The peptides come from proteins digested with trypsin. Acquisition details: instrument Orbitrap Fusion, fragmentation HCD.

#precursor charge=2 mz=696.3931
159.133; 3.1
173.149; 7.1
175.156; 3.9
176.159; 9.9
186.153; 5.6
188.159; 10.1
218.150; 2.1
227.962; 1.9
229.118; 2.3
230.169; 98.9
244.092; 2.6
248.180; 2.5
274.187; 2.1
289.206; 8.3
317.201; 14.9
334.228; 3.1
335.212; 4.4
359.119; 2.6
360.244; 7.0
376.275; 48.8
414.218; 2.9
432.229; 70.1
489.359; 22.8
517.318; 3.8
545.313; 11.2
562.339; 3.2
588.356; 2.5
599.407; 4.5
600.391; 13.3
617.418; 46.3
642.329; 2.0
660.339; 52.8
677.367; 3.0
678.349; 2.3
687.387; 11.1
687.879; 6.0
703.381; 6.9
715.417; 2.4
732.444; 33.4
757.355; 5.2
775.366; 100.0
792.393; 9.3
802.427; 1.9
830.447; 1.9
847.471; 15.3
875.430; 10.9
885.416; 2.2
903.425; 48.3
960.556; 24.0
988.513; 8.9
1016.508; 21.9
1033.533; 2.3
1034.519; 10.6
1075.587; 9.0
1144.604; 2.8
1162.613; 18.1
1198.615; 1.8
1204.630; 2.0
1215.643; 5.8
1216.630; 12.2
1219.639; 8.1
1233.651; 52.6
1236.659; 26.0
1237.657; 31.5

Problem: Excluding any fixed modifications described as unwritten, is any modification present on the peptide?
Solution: Yes, the peptide has a TMT 6/10/11-plex tag on the N-terminus and a TMT 6/10/11-plex tag on K8.

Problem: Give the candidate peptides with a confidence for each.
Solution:
#1 [+229.1629]-SDLDDQLK[+229.1629] [secure]

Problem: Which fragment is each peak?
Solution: 229.118 [int DL]; 230.169 [tag ion]; 244.092 [int DQ]; 289.206 [a1]; 317.201 [b1]; 359.119 [int DDQ]; 376.275 [y1]; 414.218 [b2-H2O]; 432.229 [b2]; 489.359 [y2]; 517.318 [a3]; 545.313 [b3]; 599.407 [y3-H2O]; 600.391 [y3-NH3]; 617.418 [y3]; 642.329 [b4-H2O]; 660.339 [b4]; 687.387 [prec-H2O(2+)]; 687.879 [prec-NH3(2+)]; 715.417 [y4-NH3]; 732.444 [y4]; 757.355 [b5-H2O]; 775.366 [b5]; 830.447 [y5-NH3]; 847.471 [y5]; 875.430 [a6]; 885.416 [b6-H2O]; 903.425 [b6]; 960.556 [y6]; 988.513 [a7]; 1016.508 [b7]; 1075.587 [y7]